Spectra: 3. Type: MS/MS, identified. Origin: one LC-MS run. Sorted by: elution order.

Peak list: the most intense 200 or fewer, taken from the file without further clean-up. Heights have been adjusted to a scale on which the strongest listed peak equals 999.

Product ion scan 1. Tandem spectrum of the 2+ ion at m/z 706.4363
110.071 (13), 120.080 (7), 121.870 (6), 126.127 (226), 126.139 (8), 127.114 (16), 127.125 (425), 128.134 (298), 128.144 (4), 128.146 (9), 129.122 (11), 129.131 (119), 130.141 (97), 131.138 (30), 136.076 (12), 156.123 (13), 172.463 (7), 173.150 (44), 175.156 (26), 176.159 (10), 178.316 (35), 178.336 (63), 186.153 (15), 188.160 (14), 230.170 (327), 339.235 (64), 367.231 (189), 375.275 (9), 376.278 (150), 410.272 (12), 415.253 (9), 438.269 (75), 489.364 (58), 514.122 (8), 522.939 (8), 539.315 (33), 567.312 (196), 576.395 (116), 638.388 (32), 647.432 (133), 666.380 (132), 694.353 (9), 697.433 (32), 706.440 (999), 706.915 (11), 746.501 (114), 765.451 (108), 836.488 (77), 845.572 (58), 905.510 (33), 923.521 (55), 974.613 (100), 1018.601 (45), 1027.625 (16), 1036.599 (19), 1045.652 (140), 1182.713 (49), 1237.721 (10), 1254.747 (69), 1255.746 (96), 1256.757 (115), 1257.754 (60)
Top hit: (+229.16)-HAEVVASIK(+229.16)
Assignment confidence: firm
Mods: a TMT 6/10/11-plex tag on the N-terminus and a TMT 6/10/11-plex tag on K9
Elemental formula: C58[13C]8H112N14[15N]2O17
Bond coverage: 8 of 8
Protein: Na(+)/H(+) exchange regulatory cofactor NHE-RF2 (NHERF2, Q15599)
Position in protein: 209-217
Identified fragments: precursor++ (706.440); reporter (127.125); whole tag (230.170); reporter (128.134); reporter (126.127); b(3)+ (567.312); b(1)+ (367.231); y(1)+ (376.278); y(8)+ (1045.652); y(4)+ (647.432); b(4)+ (666.380); reporter (129.131); y(3)+ (576.395); y(5)+ (746.501); b(5)+ (765.451); y(7)+ (974.613); reporter (130.141); b(6)+ (836.488); b(2)+ (438.269); a(1)+ (339.235); y(2)+ (489.364); y(6)+ (845.572); b(7)+ (923.521); b(8)-H2O+ (1018.601); b(7)-H2O+ (905.510); a(3)+ (539.315); a(4)+ (638.388); precursor-H2O++ (697.433); reporter (131.138); b(8)+ (1036.599); imm(H) (110.071); a(2)+ (410.272)

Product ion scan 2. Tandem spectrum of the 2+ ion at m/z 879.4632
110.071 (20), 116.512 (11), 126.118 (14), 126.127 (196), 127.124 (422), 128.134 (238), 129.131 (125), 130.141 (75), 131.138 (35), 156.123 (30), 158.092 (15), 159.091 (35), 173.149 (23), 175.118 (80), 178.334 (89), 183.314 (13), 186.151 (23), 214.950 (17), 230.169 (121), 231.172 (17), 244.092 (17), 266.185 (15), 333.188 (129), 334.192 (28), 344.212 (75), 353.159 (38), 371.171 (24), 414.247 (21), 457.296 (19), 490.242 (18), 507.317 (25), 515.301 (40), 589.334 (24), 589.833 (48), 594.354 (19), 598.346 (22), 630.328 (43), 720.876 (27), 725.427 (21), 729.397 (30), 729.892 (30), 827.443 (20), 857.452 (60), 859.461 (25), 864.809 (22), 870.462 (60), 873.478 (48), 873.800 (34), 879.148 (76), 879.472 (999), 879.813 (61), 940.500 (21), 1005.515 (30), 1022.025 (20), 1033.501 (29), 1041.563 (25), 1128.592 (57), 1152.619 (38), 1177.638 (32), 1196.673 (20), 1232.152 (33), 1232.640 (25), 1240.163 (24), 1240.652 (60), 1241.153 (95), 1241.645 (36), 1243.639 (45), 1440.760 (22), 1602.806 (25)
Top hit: (+229.16)-GLDDSTGGTPLTPAAR
Assignment confidence: good
Mods: a TMT 6/10/11-plex tag on the N-terminus
Elemental formula: C71[13C]4H125N20[15N]O27
Bond coverage: 7 of 15
Protein: Nuclear distribution protein nudE homolog 1 (NDE1, Q9NXR1)
Position in protein: 235-250
Identified fragments: reporter (127.124); reporter (128.134); reporter (126.127); reporter (129.131); whole tag (230.169); y(1)+ (175.118); reporter (130.141); precursor-H2O++ (870.462); y(12)+ (1128.592); b(11)+ (1243.639); b(4)+ (630.328); b(3)+ (515.301); reporter (131.138); b(9)+ (1033.501); y(11)+ (1041.563); y(4)+ (414.247); y(7)+ (725.427); whole tag iso1 (231.172); y(1)-NH3+ (158.092); reporter (126.118)

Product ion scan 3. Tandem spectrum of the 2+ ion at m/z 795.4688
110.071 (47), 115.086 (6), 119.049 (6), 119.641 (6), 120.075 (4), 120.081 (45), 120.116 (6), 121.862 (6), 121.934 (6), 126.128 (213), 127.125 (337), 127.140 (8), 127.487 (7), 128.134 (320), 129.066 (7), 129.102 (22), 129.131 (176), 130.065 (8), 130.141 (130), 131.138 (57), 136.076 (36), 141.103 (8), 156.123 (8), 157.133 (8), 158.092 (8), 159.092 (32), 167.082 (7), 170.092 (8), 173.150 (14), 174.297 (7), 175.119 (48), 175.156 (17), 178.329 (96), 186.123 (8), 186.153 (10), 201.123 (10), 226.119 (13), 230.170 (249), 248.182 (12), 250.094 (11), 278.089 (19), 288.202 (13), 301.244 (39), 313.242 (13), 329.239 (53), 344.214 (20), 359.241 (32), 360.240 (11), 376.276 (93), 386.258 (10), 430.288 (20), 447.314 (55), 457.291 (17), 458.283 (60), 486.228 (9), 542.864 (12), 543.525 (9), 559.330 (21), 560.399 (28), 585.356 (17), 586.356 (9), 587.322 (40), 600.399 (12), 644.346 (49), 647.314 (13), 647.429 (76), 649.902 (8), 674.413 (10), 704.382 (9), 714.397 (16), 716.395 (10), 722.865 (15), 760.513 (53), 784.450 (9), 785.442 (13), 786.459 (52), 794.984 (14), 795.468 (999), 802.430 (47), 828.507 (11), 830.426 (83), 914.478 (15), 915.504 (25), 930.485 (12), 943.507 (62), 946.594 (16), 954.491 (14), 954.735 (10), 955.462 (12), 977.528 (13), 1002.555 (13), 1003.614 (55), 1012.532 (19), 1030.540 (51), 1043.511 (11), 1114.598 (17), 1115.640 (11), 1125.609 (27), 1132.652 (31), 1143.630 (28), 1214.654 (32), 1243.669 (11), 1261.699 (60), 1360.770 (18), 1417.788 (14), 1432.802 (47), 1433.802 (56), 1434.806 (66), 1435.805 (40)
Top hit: (+229.16)-VEEGWLSLAK(+229.16)
Assignment confidence: firm
Mods: a TMT 6/10/11-plex tag on the N-terminus and a TMT 6/10/11-plex tag on K10
Elemental formula: C68[13C]8H122N14[15N]2O20
Bond coverage: 9 of 9
Protein: Vacuolar ATPase assembly protein VMA22 (VMA22, Q96NT0)
Position in protein: 35-44
Identified fragments: precursor++ (795.468); reporter (127.125); reporter (128.134); whole tag (230.170); reporter (126.128); reporter (129.131); reporter (130.141); y(1)+ (376.276); b(5)+ (830.426); y(4)+ (647.429); b(6)+ (943.507); b(2)+ (458.283); y(9)+ (1261.699); reporter (131.138); y(2)+ (447.314); y(7)+ (1003.614); b(1)+ (329.239); y(5)+ (760.513); precursor-H2O++ (786.459); b(7)+ (1030.540); b(4)+ (644.346); a(5)+ (802.430); b(3)+ (587.322); a(1)+ (301.244); b(9)+ (1214.654); imm(W) (159.092); y(8)+ (1132.652); y(3)+ (560.399); b(8)+ (1143.630); b(8)-H2O+ (1125.609); a(3)+ (559.330); a(2)+ (430.288); b(7)-H2O+ (1012.532); y(6)+ (946.594); y(8)-NH3+ (1115.640); LS internal (201.123)

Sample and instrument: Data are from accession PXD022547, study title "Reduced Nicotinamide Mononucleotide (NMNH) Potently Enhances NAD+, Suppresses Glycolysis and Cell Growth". The sample comes from Homo sapiens. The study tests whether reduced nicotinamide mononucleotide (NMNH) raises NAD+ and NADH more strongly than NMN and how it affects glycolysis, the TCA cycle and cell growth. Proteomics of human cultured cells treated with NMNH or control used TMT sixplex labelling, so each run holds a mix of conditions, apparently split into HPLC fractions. Sample details: material: cultured cells. Digestion protease: trypsin. Instrument: Orbitrap Fusion Lumos; fragmentation: HCD.